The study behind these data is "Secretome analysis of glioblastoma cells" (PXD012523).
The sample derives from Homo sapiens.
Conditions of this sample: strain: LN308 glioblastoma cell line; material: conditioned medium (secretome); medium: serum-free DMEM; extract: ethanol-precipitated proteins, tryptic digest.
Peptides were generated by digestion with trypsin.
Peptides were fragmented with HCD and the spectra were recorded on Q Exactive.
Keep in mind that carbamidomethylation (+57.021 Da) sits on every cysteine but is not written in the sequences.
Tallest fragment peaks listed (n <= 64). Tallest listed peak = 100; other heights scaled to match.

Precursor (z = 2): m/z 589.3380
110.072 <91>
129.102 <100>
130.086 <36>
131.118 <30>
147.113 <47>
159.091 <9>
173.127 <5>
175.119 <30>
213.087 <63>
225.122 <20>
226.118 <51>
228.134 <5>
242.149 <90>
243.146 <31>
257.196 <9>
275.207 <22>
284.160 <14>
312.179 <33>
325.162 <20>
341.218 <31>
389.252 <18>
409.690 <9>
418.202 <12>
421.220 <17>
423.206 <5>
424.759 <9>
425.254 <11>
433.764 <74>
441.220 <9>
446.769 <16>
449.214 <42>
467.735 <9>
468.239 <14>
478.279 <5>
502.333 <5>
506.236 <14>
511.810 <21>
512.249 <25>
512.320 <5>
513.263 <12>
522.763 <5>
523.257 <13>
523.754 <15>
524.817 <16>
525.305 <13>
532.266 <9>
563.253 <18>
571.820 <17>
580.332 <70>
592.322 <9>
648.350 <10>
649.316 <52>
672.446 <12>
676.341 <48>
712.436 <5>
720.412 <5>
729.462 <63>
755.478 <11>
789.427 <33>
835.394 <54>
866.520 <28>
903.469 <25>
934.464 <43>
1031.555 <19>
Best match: (+26.02)-EGVHGGLINKK, probability 85%; none of these, probability 15%
Calculated mass: 1176.6615 Da
Matched intensity: 59%
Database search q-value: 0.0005
Source protein: Profilin-1 (PFN1, P07737)
Neutral mass: 1176.661 Da
Order taken from the database: none
Peak identities: immonium H 110.07; y1-H2O 129.10; y1-NH3 130.09; y1 147.11; b2 213.09; int IN 228.13; int NK 243.15; y2-H2O 257.20; y2 275.21; a3 284.16; int LIN 341.22; y3 389.25; a4 421.22; y8-NH3 2+ 425.25; y8 2+ 433.76; b4 449.21; y4 502.33; b5 506.24; y10 2+ 511.81; b6 563.25; precursor-H2O 2+ 580.33; a7 648.35; y6 672.45; b7 676.34; y7-NH3 712.44; y7 729.46; b8 789.43; y8 866.52; b9 903.47; b10 1031.56